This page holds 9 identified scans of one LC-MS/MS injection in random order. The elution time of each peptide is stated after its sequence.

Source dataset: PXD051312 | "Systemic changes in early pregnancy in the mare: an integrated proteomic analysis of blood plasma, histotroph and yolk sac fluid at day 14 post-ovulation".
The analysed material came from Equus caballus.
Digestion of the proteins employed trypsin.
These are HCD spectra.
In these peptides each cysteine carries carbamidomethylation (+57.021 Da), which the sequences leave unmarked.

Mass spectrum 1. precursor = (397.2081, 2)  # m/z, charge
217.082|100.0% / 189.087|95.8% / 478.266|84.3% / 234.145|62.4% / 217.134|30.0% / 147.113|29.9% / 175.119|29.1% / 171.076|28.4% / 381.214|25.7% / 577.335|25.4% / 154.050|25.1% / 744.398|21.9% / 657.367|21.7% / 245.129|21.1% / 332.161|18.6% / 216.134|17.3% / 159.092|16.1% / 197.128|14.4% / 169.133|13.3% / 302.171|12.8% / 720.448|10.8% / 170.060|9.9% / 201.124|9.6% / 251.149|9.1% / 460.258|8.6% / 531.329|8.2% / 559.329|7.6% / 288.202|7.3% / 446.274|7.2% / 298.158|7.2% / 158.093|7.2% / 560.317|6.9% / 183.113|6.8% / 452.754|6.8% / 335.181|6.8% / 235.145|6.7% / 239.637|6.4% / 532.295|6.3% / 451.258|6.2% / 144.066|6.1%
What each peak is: y1 147.113, y2 234.145, y3 381.214, y4 478.266, y4++ 239.637, y5 577.335, b2 217.082, y2-H2O 216.134, y4-H2O 460.258, y5-H2O 559.329, a2 189.087, int(VP-CO) 169.133, int(VP) 197.128, int(PF-CO) 217.134, int(PF) 245.129, int(PFS) 332.161, y2 isotope 235.145
Sequence: SEVPFSK (0.99)
Eluted at 33.3 min

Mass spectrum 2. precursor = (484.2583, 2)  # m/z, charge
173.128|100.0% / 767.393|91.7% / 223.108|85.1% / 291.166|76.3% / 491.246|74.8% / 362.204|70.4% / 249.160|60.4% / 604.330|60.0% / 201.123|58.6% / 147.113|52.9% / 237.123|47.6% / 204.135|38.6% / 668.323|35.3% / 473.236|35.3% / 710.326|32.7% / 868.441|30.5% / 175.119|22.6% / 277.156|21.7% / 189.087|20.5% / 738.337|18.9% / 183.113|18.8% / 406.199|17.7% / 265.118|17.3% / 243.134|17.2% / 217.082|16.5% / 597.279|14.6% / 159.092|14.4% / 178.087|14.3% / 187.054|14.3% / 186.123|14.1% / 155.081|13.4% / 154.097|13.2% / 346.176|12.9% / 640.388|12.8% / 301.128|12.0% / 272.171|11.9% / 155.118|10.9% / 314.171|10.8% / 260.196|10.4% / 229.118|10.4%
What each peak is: y1 147.113, y2 204.135, y3 291.166, y4 362.204, y5 491.246, y6 604.330, y7 767.393, y8 868.441, b2 201.123, y2-H2O 186.123, y5-H2O 473.236, y5-H2O++ 237.123, b2-H2O 183.113, b3-H2O 346.176, a2 173.128, int(IE) 243.134, int(YI-CO) 249.160, int(TY) 265.118, int(YI) 277.156, int(IEA) 314.171, int(YIE) 406.199
Sequence: VTYIEASGK (0.99)
Eluted at 30.2 min

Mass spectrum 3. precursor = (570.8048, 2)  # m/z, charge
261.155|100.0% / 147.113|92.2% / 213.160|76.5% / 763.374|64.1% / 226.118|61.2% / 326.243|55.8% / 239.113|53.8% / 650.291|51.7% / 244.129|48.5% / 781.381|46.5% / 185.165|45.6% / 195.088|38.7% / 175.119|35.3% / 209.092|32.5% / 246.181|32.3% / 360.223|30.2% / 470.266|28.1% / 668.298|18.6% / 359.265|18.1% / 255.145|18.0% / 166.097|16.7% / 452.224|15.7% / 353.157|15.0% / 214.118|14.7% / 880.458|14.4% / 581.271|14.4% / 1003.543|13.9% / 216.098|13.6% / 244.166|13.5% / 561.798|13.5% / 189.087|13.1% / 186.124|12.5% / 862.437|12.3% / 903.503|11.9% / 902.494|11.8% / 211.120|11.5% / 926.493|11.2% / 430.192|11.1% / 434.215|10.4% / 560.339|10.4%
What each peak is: y1 147.113, y2 261.155, y3 360.223, y5 560.339, y8 902.494, y9 1003.543, b2 239.113, b3 353.157, b4 452.224, b5 581.271, b6 668.298, b7 781.381, b8 880.458, y2-NH3 244.129, b4-H2O 434.215, b6-H2O 650.291, b7-H2O 763.374, b8-H2O 862.437, a2 211.120, precursor-H2O++ 561.798, int(LV-CO) 185.165, int(NV-CO) 186.124, int(LV) 213.160, int(NV) 214.118, int(TN) 216.098, int(NVES) 430.192, y8 isotope 903.503
Sequence: HTNVESLVNK (0.99)
Eluted at 30.7 min

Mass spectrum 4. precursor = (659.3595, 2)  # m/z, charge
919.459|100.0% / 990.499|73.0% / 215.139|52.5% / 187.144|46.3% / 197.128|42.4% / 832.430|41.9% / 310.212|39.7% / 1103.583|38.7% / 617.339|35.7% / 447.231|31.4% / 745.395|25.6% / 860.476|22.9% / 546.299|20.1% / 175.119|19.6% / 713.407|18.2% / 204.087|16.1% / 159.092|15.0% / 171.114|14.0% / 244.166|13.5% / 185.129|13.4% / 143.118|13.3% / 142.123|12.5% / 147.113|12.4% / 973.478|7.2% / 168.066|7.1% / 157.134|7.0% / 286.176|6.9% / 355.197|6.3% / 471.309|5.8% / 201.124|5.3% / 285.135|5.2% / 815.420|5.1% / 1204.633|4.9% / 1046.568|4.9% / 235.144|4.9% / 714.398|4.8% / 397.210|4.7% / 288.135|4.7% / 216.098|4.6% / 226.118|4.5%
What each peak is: y1 175.119, y4 447.231, y5 546.299, y6 617.339, y7 745.395, y8 832.430, y9 919.459, y10 990.499, y11 1103.583, y12 1204.633, b2 215.139, y10-NH3 973.478, b2-H2O 197.128, b3-H2O 310.212, a2 187.144, int(AV-CO) 143.118, int(LA-CO) 157.134, int(AV) 171.114, int(LA) 185.129, int(SQ) 216.098, int(TLA) 286.176
Sequence: ITLASSQAVSNAR (0.99)
Eluted at 41.0 min

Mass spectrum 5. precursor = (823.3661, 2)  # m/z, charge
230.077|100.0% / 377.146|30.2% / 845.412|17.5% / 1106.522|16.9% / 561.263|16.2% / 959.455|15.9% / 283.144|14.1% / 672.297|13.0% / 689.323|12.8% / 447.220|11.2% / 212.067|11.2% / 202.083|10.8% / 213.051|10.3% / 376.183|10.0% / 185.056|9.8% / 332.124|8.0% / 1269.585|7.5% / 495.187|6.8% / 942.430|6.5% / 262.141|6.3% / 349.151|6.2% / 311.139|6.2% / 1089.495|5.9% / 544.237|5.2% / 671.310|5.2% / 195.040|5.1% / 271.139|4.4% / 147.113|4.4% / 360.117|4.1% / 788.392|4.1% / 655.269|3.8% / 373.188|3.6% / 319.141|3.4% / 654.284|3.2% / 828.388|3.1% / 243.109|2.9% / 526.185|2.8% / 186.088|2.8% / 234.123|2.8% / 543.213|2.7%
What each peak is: y1 147.113, y2 262.141, y3 376.183, y4 447.220, y5 561.263, y6 689.323, y7 788.392, y8 845.412, y9 959.455, y10 1106.522, y11 1269.585, b2 230.077, b3 377.146, y5-NH3 544.237, y6-H2O 671.310, y6-NH3 672.297, y8-NH3 828.388, y9-NH3 942.430, y10-NH3 1089.495, b2-H2O 212.067, b2-NH3 213.051, b3-NH3 360.117, a2 202.083, a3 349.151, int(NA) 186.088, int(QN) 243.109, int(NGV) 271.139, int(FY-CO) 283.144, int(FY) 311.139, int(FNG) 319.141
Sequence: DNFYFNGVQNANDK (0.99)
Eluted at 60.8 min

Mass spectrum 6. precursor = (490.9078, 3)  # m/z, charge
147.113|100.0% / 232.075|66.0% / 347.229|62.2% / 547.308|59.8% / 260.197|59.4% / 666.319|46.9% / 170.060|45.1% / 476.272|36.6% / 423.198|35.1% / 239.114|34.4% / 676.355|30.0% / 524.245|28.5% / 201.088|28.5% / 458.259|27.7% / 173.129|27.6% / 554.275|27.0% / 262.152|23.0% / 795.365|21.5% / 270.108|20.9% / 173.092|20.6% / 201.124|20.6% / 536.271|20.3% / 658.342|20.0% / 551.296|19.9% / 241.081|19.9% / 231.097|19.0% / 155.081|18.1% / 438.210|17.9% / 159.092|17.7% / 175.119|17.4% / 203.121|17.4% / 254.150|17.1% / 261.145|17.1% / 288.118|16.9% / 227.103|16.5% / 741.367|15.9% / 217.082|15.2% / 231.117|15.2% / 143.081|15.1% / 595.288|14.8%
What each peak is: y1 147.113, y2 260.197, y3 347.229, y4 476.272, y5 547.308, y6 676.355, b2 143.081, b5 438.210, b6 551.296, b7 666.319, b8 795.365, y4-H2O 458.259, y6-H2O 658.342, int(AT-H2O) 155.081, int(AT) 173.092, int(SL-CO) 173.129, int(EA) 201.088, int(SL) 201.124, int(ES) 217.082, int(TH) 239.114, int(AES-H2O) 270.108, int(AES) 288.118, int(HGLD) 423.198
Sequence: AATHGLDEEAESLK (0.99)
Eluted at 38.7 min

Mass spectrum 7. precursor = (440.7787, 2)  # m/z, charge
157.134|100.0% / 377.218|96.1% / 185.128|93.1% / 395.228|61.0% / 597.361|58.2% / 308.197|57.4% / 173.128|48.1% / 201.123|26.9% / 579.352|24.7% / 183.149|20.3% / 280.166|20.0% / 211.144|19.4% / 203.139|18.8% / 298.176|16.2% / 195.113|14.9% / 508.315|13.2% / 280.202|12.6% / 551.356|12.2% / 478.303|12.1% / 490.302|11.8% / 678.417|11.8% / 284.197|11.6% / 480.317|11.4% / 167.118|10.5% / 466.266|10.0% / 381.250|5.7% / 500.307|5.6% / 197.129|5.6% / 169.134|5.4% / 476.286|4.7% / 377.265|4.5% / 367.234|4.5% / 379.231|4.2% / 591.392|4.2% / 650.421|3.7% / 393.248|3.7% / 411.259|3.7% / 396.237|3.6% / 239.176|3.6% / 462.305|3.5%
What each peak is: y2 203.139, y5 500.307, y6 597.361, b2 185.128, b3 284.197, b4 381.250, b5 478.303, b6 591.392, b7 678.417, y6-H2O 579.352, b2-H2O 167.118, a2 157.134, a7 650.421, int(VP-CO) 169.134, int(IS-CO) 173.128, int(PI-CO) 183.149, int(PP) 195.113, int(VP) 197.129, int(IS) 201.123, int(PI) 211.144, int(PIS-H2O) 280.166, int(PIS) 298.176, int(PPI) 308.197, int(PPIS) 395.228, int(PISL) 411.259, int(PPISL) 508.315
Sequence: ALVPPISLA (0.99)
Eluted at 89.7 min

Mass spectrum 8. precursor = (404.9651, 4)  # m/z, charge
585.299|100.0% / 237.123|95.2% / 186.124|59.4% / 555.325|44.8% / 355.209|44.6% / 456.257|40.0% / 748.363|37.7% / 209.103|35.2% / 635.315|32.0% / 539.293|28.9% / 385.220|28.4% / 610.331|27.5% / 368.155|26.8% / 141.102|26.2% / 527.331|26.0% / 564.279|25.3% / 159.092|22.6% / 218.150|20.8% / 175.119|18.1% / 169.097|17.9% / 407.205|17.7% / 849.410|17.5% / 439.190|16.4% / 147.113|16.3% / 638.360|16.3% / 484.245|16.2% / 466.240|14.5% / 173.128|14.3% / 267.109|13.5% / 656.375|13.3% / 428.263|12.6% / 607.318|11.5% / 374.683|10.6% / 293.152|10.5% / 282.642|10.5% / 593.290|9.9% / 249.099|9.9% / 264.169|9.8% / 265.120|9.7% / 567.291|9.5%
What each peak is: y1 147.113, y2 218.150, y3 355.209, y5 585.299, y5++ 293.152, y6 748.363, y6++ 374.683, y7 849.410, y4-H2O 466.240, a2 186.124, int(TEH) 368.155, int(IRD) 385.220, int(TEHA) 439.190, int(IRDA) 456.257
Sequence: NVIRDAVTYTEHAK (0.99)
Eluted at 50.4 min

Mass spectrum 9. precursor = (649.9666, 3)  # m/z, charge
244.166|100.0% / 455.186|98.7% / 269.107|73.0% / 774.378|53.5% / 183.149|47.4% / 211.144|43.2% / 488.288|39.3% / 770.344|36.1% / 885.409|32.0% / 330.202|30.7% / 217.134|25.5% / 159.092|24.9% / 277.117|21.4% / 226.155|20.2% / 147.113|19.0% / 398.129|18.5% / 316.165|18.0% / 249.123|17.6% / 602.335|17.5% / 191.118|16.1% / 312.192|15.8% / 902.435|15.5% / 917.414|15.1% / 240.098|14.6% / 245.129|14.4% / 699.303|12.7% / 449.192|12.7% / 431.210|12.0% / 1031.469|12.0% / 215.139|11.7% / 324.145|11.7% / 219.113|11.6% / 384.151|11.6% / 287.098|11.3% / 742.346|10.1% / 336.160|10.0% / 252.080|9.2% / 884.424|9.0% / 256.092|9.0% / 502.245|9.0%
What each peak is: y1 147.113, y2 244.166, y4 488.288, y5 602.335, y7 774.378, y8 902.435, b2 269.107, b3 455.186, b5 699.303, b6 770.344, b7 917.414, y2-H2O 226.155, y8-H2O 884.424, y8-NH3 885.409, a6 742.346, int(FA-CO) 191.118, int(PF-CO) 217.134, int(FA) 219.113, int(PF) 245.129, int(FE-CO) 249.123, int(FE) 277.117, int(GDN) 287.098, int(PFA) 316.165, int(HW) 324.145, int(GDNP) 384.151, int(WPF) 431.210, int(WPFA) 502.245, imm(W) 159.092
Sequence: MHWPFAFEQGDNPFPK (0.99)
Eluted at 90.3 min